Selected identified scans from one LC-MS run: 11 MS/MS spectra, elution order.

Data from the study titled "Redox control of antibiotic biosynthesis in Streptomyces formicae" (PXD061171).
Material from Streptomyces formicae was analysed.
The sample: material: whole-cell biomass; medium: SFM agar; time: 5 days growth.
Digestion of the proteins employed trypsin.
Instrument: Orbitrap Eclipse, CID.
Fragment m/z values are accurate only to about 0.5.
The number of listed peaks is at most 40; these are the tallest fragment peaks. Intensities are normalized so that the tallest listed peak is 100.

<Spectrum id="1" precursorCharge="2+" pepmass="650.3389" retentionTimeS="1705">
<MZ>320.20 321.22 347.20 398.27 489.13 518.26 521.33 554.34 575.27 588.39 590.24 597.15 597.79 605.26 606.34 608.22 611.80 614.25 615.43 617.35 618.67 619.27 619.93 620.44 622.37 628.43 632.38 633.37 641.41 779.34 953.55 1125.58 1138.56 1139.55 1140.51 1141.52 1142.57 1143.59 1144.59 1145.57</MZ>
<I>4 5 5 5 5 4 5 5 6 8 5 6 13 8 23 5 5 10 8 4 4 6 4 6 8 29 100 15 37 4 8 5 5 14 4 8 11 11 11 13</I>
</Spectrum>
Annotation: y3 = 347.20, y7 = 779.34, b2 = 521.33, b3 = 622.37, b6 = 953.55, b8 = 1125.58, precursor-H2O++ = 641.41
Likeliest peptide: [TMTpro]-SETTTETAR
Conf.: highly likely, 90%
Modifications: a TMTpro tag on the N-terminus
Calculated mass: 1298.6639 Da
Cleavages seen: 4 of 8
Species: Streptomyces formicae
Precursor neutral mass: 1298.663 Da
Order taken from the database: S1-E2, T4-E6, T7-A8

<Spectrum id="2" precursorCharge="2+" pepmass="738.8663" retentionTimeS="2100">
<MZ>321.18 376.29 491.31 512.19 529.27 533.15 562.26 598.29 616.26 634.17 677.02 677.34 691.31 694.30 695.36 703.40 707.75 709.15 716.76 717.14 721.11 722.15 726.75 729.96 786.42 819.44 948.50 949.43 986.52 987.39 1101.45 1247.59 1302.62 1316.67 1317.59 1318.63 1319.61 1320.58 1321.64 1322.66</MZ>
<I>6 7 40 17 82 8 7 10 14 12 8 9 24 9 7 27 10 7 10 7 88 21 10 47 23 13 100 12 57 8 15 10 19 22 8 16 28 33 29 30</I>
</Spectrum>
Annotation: y5 = 529.27, y8 = 786.42, y10 = 986.52, y11 = 1101.45, b1 = 376.29, b2 = 491.31, b3 = 562.26, b4 = 691.31, b6 = 819.44, b7 = 948.50, b11 = 1302.62, y5-NH3 = 512.19, precursor-H2O++ = 729.96, b7 isotope = 949.43, y10 isotope = 987.39
Likeliest peptide: [TMTpro]-ADAEGAEPGAER
Conf.: almost certain, 99%
Modifications: a TMTpro tag on the N-terminus
Calculated mass: 1475.7177 Da
Cleavages seen: 7 of 11
Species: Streptomyces formicae
Precursor neutral mass: 1475.718 Da
Order taken from the database: G5-A6, P8-E11

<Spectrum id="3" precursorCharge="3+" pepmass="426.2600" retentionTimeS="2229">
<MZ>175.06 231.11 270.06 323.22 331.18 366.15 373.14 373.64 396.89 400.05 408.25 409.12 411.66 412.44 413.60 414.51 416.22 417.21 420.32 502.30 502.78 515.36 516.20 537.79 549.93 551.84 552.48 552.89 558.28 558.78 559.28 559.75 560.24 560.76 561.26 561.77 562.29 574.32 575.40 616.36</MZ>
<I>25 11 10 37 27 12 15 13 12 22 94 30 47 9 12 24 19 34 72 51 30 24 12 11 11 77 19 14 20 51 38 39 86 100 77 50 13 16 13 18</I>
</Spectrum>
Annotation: y1 = 175.06, y4 = 416.22, y5 = 515.36, y6 = 616.36, b1++ = 231.11, b3++ = 331.18, b7++ = 502.30, b8++ = 551.84, precursor-H2O+++ = 420.32
Likeliest peptide: [TMTpro]-RAETVAAVR
Conf.: highly likely, 95%
Modifications: a TMTpro tag on the N-terminus
Calculated mass: 1275.7584 Da
Cleavages seen: 6 of 8
Species: Streptomyces formicae
Precursor neutral mass: 1275.758 Da
Order taken from the database: A2-E3

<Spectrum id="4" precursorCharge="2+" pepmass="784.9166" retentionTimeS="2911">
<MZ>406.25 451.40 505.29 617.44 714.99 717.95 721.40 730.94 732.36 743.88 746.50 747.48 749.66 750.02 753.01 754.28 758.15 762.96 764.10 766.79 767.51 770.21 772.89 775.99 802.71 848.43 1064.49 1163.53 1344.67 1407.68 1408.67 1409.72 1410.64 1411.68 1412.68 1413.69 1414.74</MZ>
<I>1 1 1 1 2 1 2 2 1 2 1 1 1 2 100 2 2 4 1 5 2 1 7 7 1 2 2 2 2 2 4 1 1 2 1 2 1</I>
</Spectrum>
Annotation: b4 = 721.40, precursor-H2O++ = 775.99
Likeliest peptide: [TMTpro]-TVSEGSAM[Oxidation]LTPR
Conf.: highly likely, 90%
Modifications: a TMTpro tag on the N-terminus and oxidation on M8
Calculated mass: 1567.8200 Da
Cleavages seen: 1 of 11
Species: Streptomyces formicae
Precursor neutral mass: 1567.819 Da
Order taken from the database: T1-E4, G5-R12

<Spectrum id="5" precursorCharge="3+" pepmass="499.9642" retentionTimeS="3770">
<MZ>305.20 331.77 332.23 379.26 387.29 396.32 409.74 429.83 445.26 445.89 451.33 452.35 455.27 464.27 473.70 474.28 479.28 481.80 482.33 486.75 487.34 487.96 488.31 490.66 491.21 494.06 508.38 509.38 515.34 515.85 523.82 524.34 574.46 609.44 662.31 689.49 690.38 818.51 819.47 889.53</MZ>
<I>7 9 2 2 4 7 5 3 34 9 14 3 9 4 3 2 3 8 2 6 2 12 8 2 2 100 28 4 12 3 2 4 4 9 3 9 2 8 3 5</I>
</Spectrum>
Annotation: y1 = 451.33, y2 = 508.38, y3 = 609.44, y3++ = 305.20, b3 = 574.46, b4 = 689.49, b5 = 818.51, b5++ = 409.74, b6 = 889.53, b6++ = 445.26, b8++ = 524.34, y4-H2O++ = 331.77, b8-H2O++ = 515.34, precursor-H2O+++ = 494.06, y1 isotope = 452.35, y2 isotope = 509.38, b4 isotope = 690.38, b5 isotope = 819.47
Likeliest peptide: [TMTpro]-GVLDEATGK[TMTpro]
Conf.: almost certain, 99%
Modifications: a TMTpro tag on the N-terminus and a TMTpro tag on K9
Calculated mass: 1496.8696 Da
Cleavages seen: 6 of 8
Precursor neutral mass: 1496.871 Da
Order taken from the database: G1-L3

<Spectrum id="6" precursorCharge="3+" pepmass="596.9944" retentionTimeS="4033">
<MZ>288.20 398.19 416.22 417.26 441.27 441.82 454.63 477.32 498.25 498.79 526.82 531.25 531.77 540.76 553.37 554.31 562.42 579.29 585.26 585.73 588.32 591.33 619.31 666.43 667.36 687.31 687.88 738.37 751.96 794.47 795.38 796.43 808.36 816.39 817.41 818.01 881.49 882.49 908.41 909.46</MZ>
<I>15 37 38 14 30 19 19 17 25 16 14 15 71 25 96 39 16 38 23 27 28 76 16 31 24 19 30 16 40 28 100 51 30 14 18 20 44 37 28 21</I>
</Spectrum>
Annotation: y2 = 288.20, y3 = 416.22, y4 = 553.37, y5 = 666.43, y6 = 794.47, y7 = 881.49, y7++ = 441.27, b2 = 477.32, b4 = 738.37, b5 = 795.38, b6 = 908.41, b6++ = 454.63, b8++ = 562.42, b9++ = 619.31, b10++ = 687.31, b12++ = 808.36, b7++ or y8++ = 498.25, y3 isotope = 417.26, y4 isotope = 554.31, b5 isotope = 796.43
Likeliest peptide: [TMTpro]-GDNFGLSQLHQLR
Conf.: almost certain, 99%
Modifications: a TMTpro tag on the N-terminus
Calculated mass: 1787.9603 Da
Cleavages seen: 10 of 12
Species: Streptomyces formicae
Precursor neutral mass: 1787.961 Da
Order taken from the database: G1-D2, N3-F4

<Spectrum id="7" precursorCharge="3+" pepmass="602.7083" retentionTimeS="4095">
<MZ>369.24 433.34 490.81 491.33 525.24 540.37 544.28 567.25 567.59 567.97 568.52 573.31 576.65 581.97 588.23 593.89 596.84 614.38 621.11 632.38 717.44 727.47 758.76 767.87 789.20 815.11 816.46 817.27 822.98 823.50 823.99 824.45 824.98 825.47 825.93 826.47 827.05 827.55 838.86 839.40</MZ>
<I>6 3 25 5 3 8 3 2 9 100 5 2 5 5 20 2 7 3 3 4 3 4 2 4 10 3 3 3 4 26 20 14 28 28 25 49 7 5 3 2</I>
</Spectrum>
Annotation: y6 = 614.38, y7 = 727.47, y8 = 826.47, b3++ = 490.81, b6++ = 632.38, b8++ = 717.44, b10++ = 816.46, b5-H2O++ or b5-NH3++ = 588.23
Likeliest peptide: [TMTpro]-K[TMTpro]QDVLAGLTPR
Conf.: almost certain, 99%
Modifications: a TMTpro tag on the N-terminus and a TMTpro tag on K1
Calculated mass: 1805.1020 Da
Cleavages seen: 6 of 10
Precursor neutral mass: 1805.103 Da
Order taken from the database: K1-D3, G7-L8, T9-P10

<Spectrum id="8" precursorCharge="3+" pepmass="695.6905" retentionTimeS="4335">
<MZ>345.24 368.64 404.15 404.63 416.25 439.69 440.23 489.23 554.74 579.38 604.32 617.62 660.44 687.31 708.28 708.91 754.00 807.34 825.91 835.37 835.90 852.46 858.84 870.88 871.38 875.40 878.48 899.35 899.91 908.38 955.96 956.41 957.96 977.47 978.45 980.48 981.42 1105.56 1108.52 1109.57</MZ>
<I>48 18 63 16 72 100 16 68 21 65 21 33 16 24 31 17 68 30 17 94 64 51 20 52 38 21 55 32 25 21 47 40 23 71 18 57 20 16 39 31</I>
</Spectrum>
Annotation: y3 = 345.24, y4 = 416.25, y5 = 579.38, y7 = 852.46, y8 = 980.48, y9 = 1108.52, y9++ = 554.74, y10++ = 604.32, b4++ = 368.64, b5 = 807.34, b6 = 878.48, b7 = 977.47, b8 = 1105.56, b9++ = 617.62, b11++ = 754.00, b12++ = 835.37, b13++ = 870.88, b14++ = 899.35, b15++ = 955.96, b7 isotope = 978.45, y8 isotope = 981.42, y9 isotope = 1109.57
Likeliest peptide: [TMTpro]-AAC[Carbamidomethyl]EAAVQQC[Carbamidomethyl]LYAGLR
Conf.: almost certain, 99%
Modifications: a TMTpro tag on the N-terminus, carbamidomethylation on C3 and carbamidomethylation on C10
Calculated mass: 2084.0468 Da
Cleavages seen: 11 of 15
Precursor neutral mass: 2084.050 Da
Order taken from the database: A1-E4, C10-L11

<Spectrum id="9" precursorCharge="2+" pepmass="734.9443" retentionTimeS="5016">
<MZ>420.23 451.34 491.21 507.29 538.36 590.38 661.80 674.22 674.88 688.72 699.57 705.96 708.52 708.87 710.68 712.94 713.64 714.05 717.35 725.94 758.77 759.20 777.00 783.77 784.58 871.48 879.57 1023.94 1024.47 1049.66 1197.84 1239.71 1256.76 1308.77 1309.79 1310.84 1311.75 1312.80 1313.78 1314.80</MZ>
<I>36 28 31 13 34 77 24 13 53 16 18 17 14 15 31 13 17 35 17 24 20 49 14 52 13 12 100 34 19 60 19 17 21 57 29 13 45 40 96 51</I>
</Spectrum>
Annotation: y9 = 879.57, y11 = 1049.66, b1 = 420.23, b2 = 491.21, b3 = 590.38, b6 = 871.48, b10 = 1197.84, precursor-H2O++ = 725.94
Likeliest peptide: [TMTpro]-DAVPALAALAPR
Conf.: almost certain, 99%
Modifications: a TMTpro tag on the N-terminus
Calculated mass: 1467.8734 Da
Cleavages seen: 5 of 11
Species: Streptomyces formicae
Precursor neutral mass: 1467.874 Da
Order taken from the database: P4-L6, A7-A10, P11-R12

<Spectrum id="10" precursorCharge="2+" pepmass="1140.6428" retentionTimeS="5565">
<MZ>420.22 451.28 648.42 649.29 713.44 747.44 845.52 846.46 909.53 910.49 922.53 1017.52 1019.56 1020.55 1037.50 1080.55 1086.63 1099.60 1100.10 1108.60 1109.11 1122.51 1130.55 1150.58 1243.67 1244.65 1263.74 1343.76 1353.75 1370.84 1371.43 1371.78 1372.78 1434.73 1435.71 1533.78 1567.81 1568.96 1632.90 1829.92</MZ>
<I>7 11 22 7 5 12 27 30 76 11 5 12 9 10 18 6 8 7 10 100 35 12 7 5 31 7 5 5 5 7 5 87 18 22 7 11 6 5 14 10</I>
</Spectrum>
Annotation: y1 = 451.28, y3 = 713.44, y5 = 909.53, y6 = 1037.50, y7 = 1150.58, y8 = 1263.74, y10 = 1434.73, y11 = 1533.78, y12 = 1632.90, b1 = 420.22, b3 = 648.42, b4 = 747.44, b5 = 846.46, b7 = 1017.52, b8 = 1130.55, b9 = 1243.67, b10 = 1371.78, b12 = 1567.81, b14 = 1829.92, y6-H2O = 1019.56, y6-NH3 = 1020.55, b10-H2O = 1353.75, a10 = 1343.76, b3 isotope = 649.29, y5 isotope = 910.49, b9 isotope = 1244.65, b10 isotope = 1372.78, y10 isotope = 1435.71, b12 isotope = 1568.96
Likeliest peptide: [TMTpro]-DIDVVGNLLQPVM[Oxidation]DK[TMTpro]
Conf.: almost certain, 99%
Modifications: a TMTpro tag on the N-terminus, oxidation on M13 and a TMTpro tag on K15
Calculated mass: 2279.2692 Da
Cleavages seen: 10 of 14
Species: Streptomyces formicae
Precursor neutral mass: 2279.271 Da
Order taken from the database: I2-D3, G6-N7, P11-V12, M13-D14

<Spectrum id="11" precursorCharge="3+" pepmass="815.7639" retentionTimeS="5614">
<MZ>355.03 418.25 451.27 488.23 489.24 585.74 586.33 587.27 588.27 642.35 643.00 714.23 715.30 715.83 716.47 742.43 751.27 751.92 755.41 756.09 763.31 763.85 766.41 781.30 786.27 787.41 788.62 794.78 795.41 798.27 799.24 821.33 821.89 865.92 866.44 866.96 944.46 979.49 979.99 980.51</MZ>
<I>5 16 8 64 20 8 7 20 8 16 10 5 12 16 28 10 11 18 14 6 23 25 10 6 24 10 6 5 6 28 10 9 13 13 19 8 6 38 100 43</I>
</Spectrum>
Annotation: y4 = 488.23, y5 = 587.27, y6 = 715.30, y9 = 944.46, b1 = 418.25, b7++ = 585.74, b9++ = 715.83, b10++ = 751.27, b11++ = 794.78, b13++ = 866.44, b15++ = 979.99, b10-H2O++ = 742.43, y4 isotope = 489.24, y5 isotope = 588.27
Likeliest peptide: [TMTpro]-LPPDQWELFASAAQVPESR
Conf.: highly likely, 90%
Modifications: a TMTpro tag on the N-terminus
Calculated mass: 2444.2661 Da
Cleavages seen: 8 of 18
Species: Streptomyces formicae
Precursor neutral mass: 2444.270 Da
Order taken from the database: P2-E7, L8-F9, P16-R19